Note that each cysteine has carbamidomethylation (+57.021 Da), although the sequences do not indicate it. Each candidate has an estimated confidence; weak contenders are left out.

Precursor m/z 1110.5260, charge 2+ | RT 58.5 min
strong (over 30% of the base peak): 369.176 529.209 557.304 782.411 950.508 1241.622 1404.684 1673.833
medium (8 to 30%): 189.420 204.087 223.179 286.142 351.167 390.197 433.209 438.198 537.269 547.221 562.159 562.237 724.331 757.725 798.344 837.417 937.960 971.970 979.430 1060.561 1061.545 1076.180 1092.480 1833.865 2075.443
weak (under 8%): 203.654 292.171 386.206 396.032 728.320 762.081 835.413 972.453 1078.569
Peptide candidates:
1. (ac)-AATTCPTAYYQPAPQPGQQK | 90%
Monoisotopic mass: 2219.0317 Da
Precursor error: +2.6 ppm
Share of listed intensity explained: 73%
Cleavages seen: 9 of 19
Fragment annotation:
ion	m/z
b3	286.142
b4-18	369.176
y3-17	386.206
PTAY internal	433.209
b5-18	529.209
b5	547.221
y5	557.304
PTAYYQ internal	724.331
y7	782.411
b8-18	798.344
y15^2+	837.417
y9	950.508
b9	979.430
y10-17	1061.545
y10	1078.569
y11	1241.622
y12	1404.684
y15	1673.833
y16	1833.865

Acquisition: The origin of the sample is Homo sapiens. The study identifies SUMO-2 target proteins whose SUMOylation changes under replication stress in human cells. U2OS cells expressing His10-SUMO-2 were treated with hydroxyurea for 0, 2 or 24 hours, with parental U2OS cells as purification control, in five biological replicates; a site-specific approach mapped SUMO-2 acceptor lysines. Precursor fragmentation: HCD.